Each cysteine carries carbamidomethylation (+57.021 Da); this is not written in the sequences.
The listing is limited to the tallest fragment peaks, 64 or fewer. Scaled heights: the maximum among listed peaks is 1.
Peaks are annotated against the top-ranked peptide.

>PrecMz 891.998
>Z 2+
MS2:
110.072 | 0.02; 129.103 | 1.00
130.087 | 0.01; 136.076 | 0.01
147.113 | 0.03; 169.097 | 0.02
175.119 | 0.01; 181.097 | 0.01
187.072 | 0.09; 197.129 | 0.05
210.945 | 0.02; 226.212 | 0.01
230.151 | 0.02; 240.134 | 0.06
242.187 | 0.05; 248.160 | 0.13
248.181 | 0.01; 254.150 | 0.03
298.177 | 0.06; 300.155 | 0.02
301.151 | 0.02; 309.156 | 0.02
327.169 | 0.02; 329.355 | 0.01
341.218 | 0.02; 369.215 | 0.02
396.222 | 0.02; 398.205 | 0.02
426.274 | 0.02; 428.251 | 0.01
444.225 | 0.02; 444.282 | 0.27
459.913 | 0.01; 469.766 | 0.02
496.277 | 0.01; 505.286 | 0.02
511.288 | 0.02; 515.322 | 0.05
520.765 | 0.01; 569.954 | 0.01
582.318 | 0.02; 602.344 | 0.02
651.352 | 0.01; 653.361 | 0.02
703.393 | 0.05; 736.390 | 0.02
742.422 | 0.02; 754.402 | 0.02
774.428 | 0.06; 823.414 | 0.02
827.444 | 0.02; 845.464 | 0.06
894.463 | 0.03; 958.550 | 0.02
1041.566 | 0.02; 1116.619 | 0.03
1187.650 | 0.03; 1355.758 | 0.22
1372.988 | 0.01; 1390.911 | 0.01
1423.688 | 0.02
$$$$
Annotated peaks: 147.11 [y1 +K], 248.16 [y2 +T], 444.28 [y4 +PV], 515.32 [y5 +A], 602.34 [y6 +S], 703.39 [y7 +T], 774.43 [y8 +A], 845.46 [y9 +A], 958.55 [y10 +L], 1116.62 [y12 +SA], 1187.65 [y13 +A], 1355.76 [y15 +PA], 742.42 [y16²⁺ +K], 187.07 [b2 +EG], 300.16 [b3 +I], 428.25 [b4 +K], 754.40 [b8], 469.77 [b10²⁺ +AL], 505.29 [b11²⁺ +A], 129.10 [y1-H2O], 130.09 [y1-NH3], 230.15 [y2-H2O], 426.27 [y4-H2O], 827.44 [y9-H2O], 736.39 [b8-H2O], 496.28 [b11-H2O²⁺], 582.32 [b13-H2O²⁺], 169.10 [int. PA], 197.13 [int. PV], 240.13 [int. PAA], 242.19 [int. IK], 298.18 [int. PVT], 301.15 [int. AASA], 511.29 [int. PAASAL]
Top hit: EGIKPAASALAATSAPVTK, probability 0.99
Elemental formula: C78H135N21O26; Monoisotopic mass: 1781.9887 Da; Explained intensity: 85%; Cleavages seen: 15 of 18; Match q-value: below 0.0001; Species: Neurospora crassa; Order not fixed by the main ion series: E1-G2, P5-A6, P16-V17

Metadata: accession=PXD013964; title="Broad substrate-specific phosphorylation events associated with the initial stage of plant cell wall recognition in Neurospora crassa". In terms of species, the sample is from Neurospora crassa. Recorded for this sample: strain: FGSC 2489; genotype: wild type; medium: Vogel's salts, pre-grown on 2% sucrose; treatment: D-galacturonic acid + L-rhamnose; dose: 1 mM each; time: 2 minute. Digestion: trypsin. What were the spectra measured on? Q Exactive.